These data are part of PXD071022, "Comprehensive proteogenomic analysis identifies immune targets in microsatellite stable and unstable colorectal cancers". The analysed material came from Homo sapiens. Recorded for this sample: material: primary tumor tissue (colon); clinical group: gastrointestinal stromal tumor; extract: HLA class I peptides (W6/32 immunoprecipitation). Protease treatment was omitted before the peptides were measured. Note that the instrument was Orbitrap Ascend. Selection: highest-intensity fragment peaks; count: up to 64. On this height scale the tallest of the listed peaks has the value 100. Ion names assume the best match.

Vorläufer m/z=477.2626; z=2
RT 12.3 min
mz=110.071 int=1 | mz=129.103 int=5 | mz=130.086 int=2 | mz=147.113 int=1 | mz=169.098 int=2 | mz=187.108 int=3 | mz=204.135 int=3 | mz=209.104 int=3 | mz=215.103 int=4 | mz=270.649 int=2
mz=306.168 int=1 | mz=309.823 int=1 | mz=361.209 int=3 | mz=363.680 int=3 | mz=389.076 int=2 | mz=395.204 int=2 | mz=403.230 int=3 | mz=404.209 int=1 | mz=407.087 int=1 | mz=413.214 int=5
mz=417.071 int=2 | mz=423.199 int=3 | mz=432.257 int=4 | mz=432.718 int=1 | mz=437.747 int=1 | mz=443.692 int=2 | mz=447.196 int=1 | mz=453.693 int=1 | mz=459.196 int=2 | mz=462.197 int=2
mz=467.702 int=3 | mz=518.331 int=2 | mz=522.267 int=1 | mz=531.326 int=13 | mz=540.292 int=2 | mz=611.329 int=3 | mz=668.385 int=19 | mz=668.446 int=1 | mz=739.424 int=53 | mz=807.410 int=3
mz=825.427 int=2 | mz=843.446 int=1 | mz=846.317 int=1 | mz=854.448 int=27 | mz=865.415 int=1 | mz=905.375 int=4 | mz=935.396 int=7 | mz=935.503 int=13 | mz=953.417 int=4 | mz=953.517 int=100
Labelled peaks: 110.07 -> immonium H, 129.10 -> y_1-18, 130.09 -> y_1-17, 147.11 -> y_1, 187.11 -> a_2, 209.10 -> int(AH), 215.10 -> b_2, 361.21 -> y_6-18^2, 395.20 -> b_7-18^2, 404.21 -> b_7^2, 423.20 -> b_4, 432.26 -> y_3, 522.27 -> b_5, 531.33 -> y_4, 668.39 -> y_5, 739.42 -> y_6, 807.41 -> b_7, 854.45 -> y_7, 953.52 -> precursor
Proposed peptides:
* VDAHVREK	99%
Elemental formula: C40H68N14O13
Calculated mass: 952.5090 Da
Share of listed intensity explained: 76%
Cleavages seen: 6 of 7
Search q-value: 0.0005
Protein's organism: Homo sapiens